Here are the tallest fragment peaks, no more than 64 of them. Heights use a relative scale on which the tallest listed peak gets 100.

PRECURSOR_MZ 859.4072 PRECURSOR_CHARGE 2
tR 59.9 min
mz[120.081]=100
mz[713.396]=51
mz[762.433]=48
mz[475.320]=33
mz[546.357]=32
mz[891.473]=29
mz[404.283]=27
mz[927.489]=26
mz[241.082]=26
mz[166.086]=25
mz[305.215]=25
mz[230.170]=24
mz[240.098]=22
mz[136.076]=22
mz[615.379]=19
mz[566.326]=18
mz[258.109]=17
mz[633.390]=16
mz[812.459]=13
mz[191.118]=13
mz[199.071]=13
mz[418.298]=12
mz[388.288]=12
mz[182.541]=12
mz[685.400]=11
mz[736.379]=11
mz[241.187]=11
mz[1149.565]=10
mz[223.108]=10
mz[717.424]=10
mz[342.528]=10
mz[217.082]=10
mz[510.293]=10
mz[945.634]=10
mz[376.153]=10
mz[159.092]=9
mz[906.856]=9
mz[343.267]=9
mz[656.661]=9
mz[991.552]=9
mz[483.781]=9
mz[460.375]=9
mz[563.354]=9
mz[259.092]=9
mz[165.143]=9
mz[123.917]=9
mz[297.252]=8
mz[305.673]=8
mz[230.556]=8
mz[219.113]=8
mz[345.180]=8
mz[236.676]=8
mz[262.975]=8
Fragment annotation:
m/z 120.081: imm(F)
m/z 762.433: b5
m/z 475.320: b2
m/z 546.357: b3
m/z 891.473: b6
m/z 404.283: b1
m/z 166.086: y1
m/z 305.215: intact tag
m/z 240.098: int. AEG-H2O
m/z 615.379: b4-H2O
m/z 258.109: int. AEG
m/z 633.390: b4
m/z 223.108: y2
Match: [TMTpro]-VAASEEQEFAEGF (firm)
Formula: C70[13C]7H113N15[15N]2O27
Calculated mass: 1716.8167 Da
Error: -9.8 ppm
Intensity explained: 45%
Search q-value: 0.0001
Protein match: Transcription factor JunD (JUND, P17535)
Species: Homo sapiens
Precursor neutral mass: 1716.800 Da
Peptide ends: one end was not made by the enzyme

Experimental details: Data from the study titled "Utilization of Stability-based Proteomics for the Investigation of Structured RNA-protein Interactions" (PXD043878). The specimen is from Homo sapiens. The sample: strain: LNCaP; material: nuclear lysate. The protein sample was treated with trypsin for digestion. For these measurements the instrument was Orbitrap Exploris 480 and fragmentation was done by HCD.